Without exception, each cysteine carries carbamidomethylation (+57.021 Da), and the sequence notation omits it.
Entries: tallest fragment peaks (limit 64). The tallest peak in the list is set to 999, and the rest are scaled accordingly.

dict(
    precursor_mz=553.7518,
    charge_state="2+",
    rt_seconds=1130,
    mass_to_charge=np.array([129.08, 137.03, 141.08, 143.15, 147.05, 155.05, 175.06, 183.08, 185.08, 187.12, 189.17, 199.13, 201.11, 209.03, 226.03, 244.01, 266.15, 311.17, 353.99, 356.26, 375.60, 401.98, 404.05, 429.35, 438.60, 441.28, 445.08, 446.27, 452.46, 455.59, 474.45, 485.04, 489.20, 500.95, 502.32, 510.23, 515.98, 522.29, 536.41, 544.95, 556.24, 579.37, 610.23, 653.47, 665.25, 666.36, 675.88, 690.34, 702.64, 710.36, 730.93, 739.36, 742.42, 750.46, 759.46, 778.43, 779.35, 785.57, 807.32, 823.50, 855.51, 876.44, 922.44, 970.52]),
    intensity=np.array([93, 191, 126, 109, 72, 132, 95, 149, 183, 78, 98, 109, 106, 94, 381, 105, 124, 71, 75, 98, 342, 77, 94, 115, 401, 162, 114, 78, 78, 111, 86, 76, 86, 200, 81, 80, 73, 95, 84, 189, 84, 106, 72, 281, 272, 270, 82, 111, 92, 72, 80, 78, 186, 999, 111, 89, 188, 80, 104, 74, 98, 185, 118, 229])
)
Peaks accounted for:
- 429.35: y3
- 759.46: y6
- 807.32: b7
- 185.08: y1 or b2
- 922.44: y7 or b8
- 544.95: precursor-H2O++
Ranked matches:
1. LAYNESEDR(+10.01) (confidence 80%)

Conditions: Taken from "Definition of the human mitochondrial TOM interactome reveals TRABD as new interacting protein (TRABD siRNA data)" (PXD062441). Sample source (organism): Homo sapiens. The proteins had been digested by trypsin. The instrument in this experiment was Orbitrap Ascend; ions were fragmented by HCD. Fragments were measured at unit resolution, so match them within 0.5 m/z.